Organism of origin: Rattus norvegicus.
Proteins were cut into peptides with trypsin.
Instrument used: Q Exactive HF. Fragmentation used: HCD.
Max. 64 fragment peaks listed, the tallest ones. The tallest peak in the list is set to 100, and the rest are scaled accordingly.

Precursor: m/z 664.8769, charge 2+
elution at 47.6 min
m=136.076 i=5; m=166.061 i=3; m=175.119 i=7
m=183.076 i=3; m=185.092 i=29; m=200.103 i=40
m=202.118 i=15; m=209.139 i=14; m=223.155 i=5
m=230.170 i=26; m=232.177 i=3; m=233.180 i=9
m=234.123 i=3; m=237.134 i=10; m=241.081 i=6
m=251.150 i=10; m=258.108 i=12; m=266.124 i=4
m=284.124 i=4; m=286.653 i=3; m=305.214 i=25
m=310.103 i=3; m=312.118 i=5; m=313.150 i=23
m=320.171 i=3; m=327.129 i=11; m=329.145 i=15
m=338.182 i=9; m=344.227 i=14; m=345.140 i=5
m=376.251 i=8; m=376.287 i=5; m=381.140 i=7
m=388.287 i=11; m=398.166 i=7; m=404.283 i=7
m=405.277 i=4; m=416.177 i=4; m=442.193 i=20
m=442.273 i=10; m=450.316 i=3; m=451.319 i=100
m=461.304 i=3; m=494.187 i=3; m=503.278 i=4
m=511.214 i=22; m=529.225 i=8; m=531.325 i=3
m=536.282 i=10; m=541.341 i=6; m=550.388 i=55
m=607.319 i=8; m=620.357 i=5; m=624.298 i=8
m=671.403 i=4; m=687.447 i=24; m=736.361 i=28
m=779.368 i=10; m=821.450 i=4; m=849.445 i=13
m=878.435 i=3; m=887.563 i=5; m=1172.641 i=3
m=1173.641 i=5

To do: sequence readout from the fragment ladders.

The uncharged mass of the precursor at m/z 664.8769 (2+) is 1327.739 Da.

y ions, from the C-terminus, starting at water plus a proton (19.018):
y1 451.319: +432.301 = K(+304.21)
y2 550.388: +99.069 = V
y3 687.447: +137.059 = H
y5 887.563: +200.116 = a gap that fits L/I + S, or T + V (order open)
MH+ minus the last y ion: 441.18 = a stretch of undetermined residues

b series, N-terminal residue first, counted from a proton (1.007):
b2 185.092: +184.085 = a gap that fits P + S (order open)
b3 313.150: +128.058 = Q
b4 442.193: +129.043 = E
b5 529.225: +87.032 = S
b7 779.368: +250.143 = a gap that fits H + L/I (order open)
b8 878.435: +99.067 = V
From the last b ion up to MH+ less water: 432.30 = K(+304.21)

b 529.225 plus y 687.447 differs from the neutral mass plus two protons by 113.08 = L/I

Sequence with mass gaps: <184.085>QESLHVK(+304.21). I and L are not distinguished.

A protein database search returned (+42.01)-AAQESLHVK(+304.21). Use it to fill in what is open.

(+42.01)-AA weighs 184.085, for the gap of 184.085.
Peptide mass: 1327.742 Da (calculated).

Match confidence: 99%
Annotation: y1 +K(+304.21) at 451.32, y2 +V at 550.39, y3 +H at 687.45, y5 +SL at 887.56, b2 +(+42.01)-AA at 185.09, b3 +Q at 313.15, b4 +E at 442.19, b5 +S at 529.23, b7 +LH at 779.37, b8 +V at 878.44, b5-H2O at 511.21, b6-H2O at 624.30, int(AQ) at 200.10, int(HV-CO) at 209.14, int(LH-CO) at 223.16, int(HV) at 237.13, int(LH) at 251.15, int(QE) at 258.11, int(SLH-H2O) at 320.17, int(QES-H2O) at 327.13, int(AQE) at 329.15, int(SLH) at 338.18, int(QES) at 345.14, int(AQES) at 416.18, cleaved tag at 305.21